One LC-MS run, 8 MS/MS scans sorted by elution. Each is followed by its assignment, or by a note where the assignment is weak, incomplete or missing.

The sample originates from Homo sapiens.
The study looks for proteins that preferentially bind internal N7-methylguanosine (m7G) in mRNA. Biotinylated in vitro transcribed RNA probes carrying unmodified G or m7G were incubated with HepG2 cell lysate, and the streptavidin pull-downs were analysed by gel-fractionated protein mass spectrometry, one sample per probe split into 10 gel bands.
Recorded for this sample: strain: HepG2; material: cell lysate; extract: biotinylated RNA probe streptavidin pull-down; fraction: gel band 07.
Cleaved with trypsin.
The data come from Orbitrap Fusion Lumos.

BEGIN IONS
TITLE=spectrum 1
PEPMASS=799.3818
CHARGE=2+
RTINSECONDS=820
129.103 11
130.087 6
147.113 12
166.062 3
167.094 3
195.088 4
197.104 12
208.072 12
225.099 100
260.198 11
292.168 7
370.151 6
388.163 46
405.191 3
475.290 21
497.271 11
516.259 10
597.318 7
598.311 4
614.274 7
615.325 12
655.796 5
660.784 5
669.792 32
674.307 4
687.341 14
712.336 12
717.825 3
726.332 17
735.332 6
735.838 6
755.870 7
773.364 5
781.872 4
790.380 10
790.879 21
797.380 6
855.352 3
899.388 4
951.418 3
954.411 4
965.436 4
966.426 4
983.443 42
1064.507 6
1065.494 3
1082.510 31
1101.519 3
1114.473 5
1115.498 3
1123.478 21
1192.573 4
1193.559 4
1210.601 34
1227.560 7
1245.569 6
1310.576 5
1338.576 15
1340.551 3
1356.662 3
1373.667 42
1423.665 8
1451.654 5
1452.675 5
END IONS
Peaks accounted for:
147.113	y(1) +K
260.198	y(2) +I
475.290	y(4) +SQ
797.380	y(7) +NAD[+21.9819]
983.443	y(9) +GE
1082.510	y(10) +V
1210.601	y(11) +K
1373.667	y(12) +Y
687.341	y(12) 2+
755.870	y(13) 2+ +H
225.099	b(2) +SH
388.163	b(3) +Y
516.259	b(4) +K
615.325	b(5) +V
1123.478	b(10)
1338.576	b(12) +SQ
669.792	b(12) 2+
1451.654	b(13) +I
726.332	b(13) 2+
129.103	y(1)-H2O
130.087	y(1)-NH3
965.436	y(9)-H2O
966.426	y(9)-NH3
1064.507	y(10)-H2O
1065.494	y(10)-NH3
370.151	b(3)-H2O
597.318	b(5)-H2O
660.784	b(12)-H2O 2+
717.825	b(13)-NH3 2+
197.104	a(2)
1310.576	a(12)
1423.665	a(13)
790.380	precursor-H2O 2+
790.879	precursor-NH3 2+
292.168	int(YK)
Possible peptides: {"SHYKVGENADSQIK with a sodium ion in place of a proton (+21.982 Da) (unlocalised)": "probable"}
Protein: Histone H1.0 (H1-0, P07305)

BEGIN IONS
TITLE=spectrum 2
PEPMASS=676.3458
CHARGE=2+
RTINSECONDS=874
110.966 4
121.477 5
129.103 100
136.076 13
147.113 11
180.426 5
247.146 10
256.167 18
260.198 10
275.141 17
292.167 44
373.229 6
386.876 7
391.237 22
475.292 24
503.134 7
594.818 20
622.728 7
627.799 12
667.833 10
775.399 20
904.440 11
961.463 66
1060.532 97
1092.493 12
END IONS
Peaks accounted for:
147.113	y(1) +K
260.198	y(2) +I
475.292	y(4) +SQ
775.399	y(7) +NAD
904.440	y(8) +E
961.463	y(9) +G
1060.532	y(10) +V
594.818	y(11) 2+ +K
292.167	b(2) +YK
391.237	b(3) +V
1092.493	b(10)
129.103	y(1)-H2O
275.141	b(2)-NH3
373.229	b(3)-H2O
667.833	precursor-NH3 2+
136.076	immonium Y
Possible peptides: {"YKVGENADSQIK": "secure"}
Formula: C58H94N16O21 | Calculated mass: 1350.6779 Da | Cleavages seen: 8 of 11 | Protein: Histone H1.0 (H1-0, P07305) | Order taken from the database: N6-D8, S9-Q10

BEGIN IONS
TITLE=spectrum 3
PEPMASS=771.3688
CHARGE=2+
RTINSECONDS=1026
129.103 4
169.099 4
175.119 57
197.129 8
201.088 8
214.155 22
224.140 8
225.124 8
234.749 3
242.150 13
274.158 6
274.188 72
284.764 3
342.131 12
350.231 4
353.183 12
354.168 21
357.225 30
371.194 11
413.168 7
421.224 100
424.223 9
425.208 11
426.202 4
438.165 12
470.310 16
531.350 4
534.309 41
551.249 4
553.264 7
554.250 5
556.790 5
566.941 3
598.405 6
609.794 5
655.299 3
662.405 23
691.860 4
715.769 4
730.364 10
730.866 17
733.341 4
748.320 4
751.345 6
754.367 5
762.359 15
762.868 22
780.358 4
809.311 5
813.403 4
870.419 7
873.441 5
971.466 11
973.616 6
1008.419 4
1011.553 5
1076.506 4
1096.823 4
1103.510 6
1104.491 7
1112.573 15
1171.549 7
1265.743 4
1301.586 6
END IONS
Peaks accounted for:
175.119	y(1) +R
274.188	y(2) +V
421.224	y(3) +M[+15.9949]
534.309	y(4) +I
662.405	y(5) +K
813.403	y(6) +C[+47.9847]
870.419	y(7) +G
971.466	y(8) +T
1171.549	y(10) +AE
242.150	b(2) +QL
371.194	b(3) +E
357.225	y(3)-CH4SO
470.310	y(4)-CH4SO
598.405	y(5)-CH4SO
224.140	b(2)-H2O
225.124	b(2)-NH3
353.183	b(3)-H2O
354.168	b(3)-NH3
424.223	b(4)-H2O
425.208	b(4)-NH3
553.264	b(5)-H2O
554.250	b(5)-NH3
655.299	b(6)-NH3
1103.510	b(10)-H2O
1104.491	b(10)-NH3
214.155	a(2)
762.359	precursor-H2O 2+
201.088	int(EA)
438.165	int(TGC[+47.9847]K)
762.868	precursor-H2O 2+ 13C
Possible peptides: {"QLEAETGC[+47.9847]KIM[+15.9949]VR": "probable"}
Formula: C61H108N18O24S2 | Calculated mass: 1540.7225 Da | Cleavages seen: 10 of 12 | Protein: KH domain-containing RNA-binding protein QKI (QKI, Q96PU8) | Order taken from the database: Q1-L2, A4-E5

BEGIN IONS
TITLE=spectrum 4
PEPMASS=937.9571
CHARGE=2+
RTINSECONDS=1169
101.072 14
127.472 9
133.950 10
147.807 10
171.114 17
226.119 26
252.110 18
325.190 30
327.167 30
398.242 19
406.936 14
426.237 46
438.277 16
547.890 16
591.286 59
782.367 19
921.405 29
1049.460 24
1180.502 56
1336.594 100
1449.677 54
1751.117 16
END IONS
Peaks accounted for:
591.286	y(6)
921.405	y(9) +SQN[+0.9840]
1049.460	y(10) +Q
1180.502	y(11) +M
1336.594	y(13) +GV
1449.677	y(14) +I
327.167	b(3) +TPQ
426.237	b(4) +V
171.114	a(2)
398.242	a(4)
226.119	int(PQ)
325.190	int(PQV)
101.072	immonium Q
Possible peptides: {"TPQVIGVMQSQN[+0.9840]SSAGNR": "favoured", "TPQVIGVMQSQ[+0.9840]NSSAGNR": "outside chance"}
These differ only in where the modification sits.
Protein: Cleavage and polyadenylation specificity factor subunit 4 (CPSF4, O95639)

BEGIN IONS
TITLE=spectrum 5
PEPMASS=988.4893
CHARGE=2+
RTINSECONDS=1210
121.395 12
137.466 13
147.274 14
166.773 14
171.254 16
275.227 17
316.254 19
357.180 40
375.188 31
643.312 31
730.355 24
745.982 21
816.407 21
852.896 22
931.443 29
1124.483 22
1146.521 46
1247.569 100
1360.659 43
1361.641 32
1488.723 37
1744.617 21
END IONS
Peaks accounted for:
643.312	y(5)
730.355	y(6) +S
931.443	y(8) +NS
1146.521	y(10) +SQ
1247.569	y(11) +T
1360.659	y(12) +L
1488.723	y(13) +Q
375.188	b(4)
357.180	b(4)-H2O
Possible peptides: {"SSSLIQLTSQNSSPN[+0.9840]QQR": "outside chance", "SSSLIQLTSQNSSPNQ[+0.9840]QR": "outside chance", "SSSLIQLTSQNSSPNQQ[+0.9840]R": "outside chance"}
These differ only in where the modification sits.
Protein: Cleavage and polyadenylation specificity factor subunit 4 (CPSF4, O95639)

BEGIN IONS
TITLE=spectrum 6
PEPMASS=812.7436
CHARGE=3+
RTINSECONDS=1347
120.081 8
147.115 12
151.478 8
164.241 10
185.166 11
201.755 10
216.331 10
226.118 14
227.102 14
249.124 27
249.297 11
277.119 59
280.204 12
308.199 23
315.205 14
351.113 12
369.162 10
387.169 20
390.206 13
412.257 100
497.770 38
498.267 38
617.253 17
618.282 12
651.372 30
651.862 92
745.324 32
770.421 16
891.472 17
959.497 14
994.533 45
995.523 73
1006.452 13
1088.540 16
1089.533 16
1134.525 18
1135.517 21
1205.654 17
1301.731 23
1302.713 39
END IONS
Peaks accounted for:
147.115	y(1) +K
315.205	y(3) +PA
412.257	y(4) +P
770.421	y(7) +Q[+0.9840]TQ
995.523	y(9) +PQ
498.267	y(9) 2+
1205.654	y(11) +PL
1302.713	y(12) +P
651.862	y(12) 2+
277.119	b(2) +FE
390.206	b(3) +L
1006.452	b(9)
1134.525	b(10) +Q
249.124	a(2)
226.118	int(QP)
308.199	int(PPL)
120.081	immonium F
Possible peptides: {"FELPMGTTEQPPLPQQ[+0.9840]TQPPAK": "uncertain", "FELPMGTTEQPPLPQQTQ[+0.9840]PPAK": "uncertain", "FELPMGTTEQPPLPQ[+0.9840]QTQPPAK": "outside chance"}
These differ only in where the modification sits.
Protein: Cleavage and polyadenylation specificity factor subunit 4 (CPSF4, O95639)

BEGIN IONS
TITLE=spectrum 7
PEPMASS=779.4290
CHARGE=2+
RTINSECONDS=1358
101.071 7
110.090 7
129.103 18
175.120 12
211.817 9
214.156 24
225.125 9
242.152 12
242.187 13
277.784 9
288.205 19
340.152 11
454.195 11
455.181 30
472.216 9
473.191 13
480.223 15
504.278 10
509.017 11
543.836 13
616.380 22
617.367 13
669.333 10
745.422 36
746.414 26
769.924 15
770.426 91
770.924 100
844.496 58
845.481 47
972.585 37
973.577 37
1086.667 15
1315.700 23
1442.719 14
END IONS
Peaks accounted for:
175.120	y(1) +R
288.205	y(2) +L
504.278	y(4) +SQ[+0.9840]
617.367	y(5) +L
746.414	y(6) +E
845.481	y(7) +V
973.577	y(8) +K
1086.667	y(9) +L
543.836	y(9) 2+
242.152	b(2) +QL
472.216	b(4) +DD
225.125	b(2)-NH3
340.152	b(3)-NH3
454.195	b(4)-H2O
455.181	b(4)-NH3
101.071	a(1)
214.156	a(2)
770.426	precursor-H2O 2+
770.924	precursor-NH3 2+
242.187	int(LK)
Possible peptides: {"QLDDLKVELSQ[+0.9840]LR": "secure"}
Formula: C67H116N18O24 | Calculated mass: 1556.8410 Da | Cleavages seen: 9 of 12 | Protein: Large ribosomal subunit protein uL29 (RPL35, P42766) | Order taken from the database: Q1-L2, S10-Q11

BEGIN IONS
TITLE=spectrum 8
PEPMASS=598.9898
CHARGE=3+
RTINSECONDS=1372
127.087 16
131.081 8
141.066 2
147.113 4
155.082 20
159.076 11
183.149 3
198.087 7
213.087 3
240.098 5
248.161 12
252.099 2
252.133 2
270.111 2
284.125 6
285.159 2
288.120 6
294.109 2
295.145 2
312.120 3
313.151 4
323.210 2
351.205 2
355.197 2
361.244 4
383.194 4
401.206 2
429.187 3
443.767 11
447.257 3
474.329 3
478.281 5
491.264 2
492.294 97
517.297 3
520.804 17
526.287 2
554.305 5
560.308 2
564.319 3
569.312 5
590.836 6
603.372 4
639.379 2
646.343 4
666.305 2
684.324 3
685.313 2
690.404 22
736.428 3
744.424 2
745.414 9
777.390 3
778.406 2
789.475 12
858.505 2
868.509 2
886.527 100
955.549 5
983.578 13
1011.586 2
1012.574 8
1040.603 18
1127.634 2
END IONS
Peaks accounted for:
147.113	y(1) +K
517.297	y(4) +LQE
646.343	y(5) +Q[+0.9840]
745.414	y(6) +V
858.505	y(7) +I
955.549	y(8) +P
478.281	y(8) 2+
1012.574	y(9) +G
159.076	b(2) +SA
288.120	b(3) +E
401.206	b(4) +L
684.324	b(7) +PDA
141.066	b(2)-H2O
270.111	b(3)-H2O
383.194	b(4)-H2O
666.305	b(7)-H2O
131.081	a(2)
Possible peptides: {"SAELPDAVGPIVQ[+0.9840]LQEK": "probable"}
Formula: C79H131N19O28 | Calculated mass: 1793.9411 Da | Cleavages seen: 11 of 16 | Protein: KH domain-containing RNA-binding protein QKI (QKI, Q96PU8) | Order taken from the database: S1-A2, P5-A7, L14-E16